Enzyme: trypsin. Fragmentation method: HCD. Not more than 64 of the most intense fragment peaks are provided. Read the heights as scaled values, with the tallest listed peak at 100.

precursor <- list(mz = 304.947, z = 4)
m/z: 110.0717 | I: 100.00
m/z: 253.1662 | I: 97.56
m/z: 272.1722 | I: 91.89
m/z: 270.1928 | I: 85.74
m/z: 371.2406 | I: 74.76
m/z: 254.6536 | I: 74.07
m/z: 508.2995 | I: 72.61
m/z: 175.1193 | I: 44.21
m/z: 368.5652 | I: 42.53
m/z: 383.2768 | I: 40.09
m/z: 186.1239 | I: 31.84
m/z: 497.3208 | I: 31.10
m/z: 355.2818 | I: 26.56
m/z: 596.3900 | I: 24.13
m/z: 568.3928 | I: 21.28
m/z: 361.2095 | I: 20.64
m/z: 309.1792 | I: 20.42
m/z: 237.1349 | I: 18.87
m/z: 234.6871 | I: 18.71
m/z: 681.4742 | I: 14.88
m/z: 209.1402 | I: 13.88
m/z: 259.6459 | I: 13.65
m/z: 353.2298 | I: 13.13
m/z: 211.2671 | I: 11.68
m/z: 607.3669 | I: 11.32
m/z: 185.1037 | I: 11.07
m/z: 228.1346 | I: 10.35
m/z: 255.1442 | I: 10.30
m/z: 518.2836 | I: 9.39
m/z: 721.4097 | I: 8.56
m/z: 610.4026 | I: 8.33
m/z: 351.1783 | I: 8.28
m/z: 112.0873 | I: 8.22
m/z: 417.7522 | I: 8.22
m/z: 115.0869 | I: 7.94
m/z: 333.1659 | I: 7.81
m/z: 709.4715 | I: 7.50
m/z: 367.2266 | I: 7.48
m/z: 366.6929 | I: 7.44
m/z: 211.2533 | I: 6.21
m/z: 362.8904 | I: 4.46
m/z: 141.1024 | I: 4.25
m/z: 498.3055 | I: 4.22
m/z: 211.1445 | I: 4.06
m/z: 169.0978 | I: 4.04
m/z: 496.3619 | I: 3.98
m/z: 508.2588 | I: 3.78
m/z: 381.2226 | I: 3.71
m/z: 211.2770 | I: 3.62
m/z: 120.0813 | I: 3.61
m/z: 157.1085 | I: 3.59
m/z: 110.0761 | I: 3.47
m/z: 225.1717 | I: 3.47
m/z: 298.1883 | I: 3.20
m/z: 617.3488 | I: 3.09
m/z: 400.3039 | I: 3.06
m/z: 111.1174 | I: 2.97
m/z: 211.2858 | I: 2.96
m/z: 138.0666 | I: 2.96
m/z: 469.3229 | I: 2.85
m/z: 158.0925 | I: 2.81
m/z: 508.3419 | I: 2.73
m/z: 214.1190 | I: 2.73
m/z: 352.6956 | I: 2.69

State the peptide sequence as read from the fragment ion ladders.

Precursor m/z = 304.947, charge = 4+, neutral mass = 1215.759 Da.

Beginning at water plus a proton (19.018), read the y ions from the C-terminus:
y1 175.1193: +156.1015 = R
y2 272.1722: +97.0529 = P
y3 371.2406: +99.0684 = V
y4 508.2995: +137.0589 = H
y5 607.3669: +99.0674 = V
y6 721.4097: +114.0428 = N
Beyond the last y ion, up to the whole peptide (MH+): 495.36 = unidentified residues

The b ions, taken from the N-terminus, build up from a proton (1.007):
b2 270.1928: +269.1855 = possibly L/I + R (order not shown)
b3 383.2768: +113.0840 = L/I
b4 496.3619: +113.0851 = L/I
b5 610.4026: +114.0407 = N
b6 709.4715: +99.0689 = V

These singly charged ions give only part of the sequence: [gap 269.1855]LLNVHVPR. Mass does not tell L from I, so L stands for either.

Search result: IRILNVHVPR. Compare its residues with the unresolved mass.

Gap 269.1855 -> IR (269.185)
Peptide mass: 1215.756 Da (calculated).

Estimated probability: 99%
Annotated peaks:
110.0717  Imm-H
112.0873  Imm-R-NH3
157.1085  y1-H2O
158.0925  y1-NH3
175.1193  y1
186.1239  y3²⁺
209.1402  VH-CO internal
214.1190  NV internal
228.1346  LN internal
237.1349  VH internal
253.1662  b2-NH3
254.6536  y4²⁺
255.1442  y2-NH3
270.1928  b2
272.1722  y2
351.1783  NVH internal
352.6956  y6-NH3²⁺
353.2298  y3-H2O
355.2818  a3
361.2095  y6²⁺
368.5652  y9³⁺
371.2406  y3
383.2768  b3
417.7522  y7²⁺
496.3619  b4
497.3208  RILN internal
508.2995  y4
607.3669  y5
610.4026  b5
681.4742  a6
709.4715  b6
721.4097  y6